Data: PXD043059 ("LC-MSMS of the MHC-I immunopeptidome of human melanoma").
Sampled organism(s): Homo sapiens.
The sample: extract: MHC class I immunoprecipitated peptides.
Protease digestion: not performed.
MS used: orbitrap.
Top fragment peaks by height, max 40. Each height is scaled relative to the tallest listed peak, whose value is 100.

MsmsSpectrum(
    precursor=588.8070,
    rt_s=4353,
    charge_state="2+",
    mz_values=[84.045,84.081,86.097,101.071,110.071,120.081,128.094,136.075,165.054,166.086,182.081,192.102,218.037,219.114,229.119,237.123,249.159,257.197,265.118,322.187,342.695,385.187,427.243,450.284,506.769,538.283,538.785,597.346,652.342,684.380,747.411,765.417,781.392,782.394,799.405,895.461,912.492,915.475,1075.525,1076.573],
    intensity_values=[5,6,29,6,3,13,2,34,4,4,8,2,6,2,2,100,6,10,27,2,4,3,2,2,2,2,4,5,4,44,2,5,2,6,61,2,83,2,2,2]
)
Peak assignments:
166.086 → y1
322.187 → y2
450.284 → y3
597.346 → y4
684.380 → y5
342.695 → y5 2+
799.405 → y6
912.492 → y7
538.283 → y8 2+
265.118 → b2
781.392 → y6-H2O
782.394 → y6-NH3
895.461 → y7-NH3
237.123 → a2
229.119 → LD internal
84.081 → imm. K-NH3
86.097 → imm. L/I
120.081 → imm. F
136.075 → imm. Y
Top hit: TYLDSFKRF
Estimated confidence: 99%
Calculated mass: 1175.5975 Da; Bonds covered: 8 of 8; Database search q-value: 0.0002; From protein: Beta-1,3-galactosyltransferase 9 (B3GALT9, A8MXE2); Protein's organism: Homo sapiens; Residues whose order the peaks leave open: none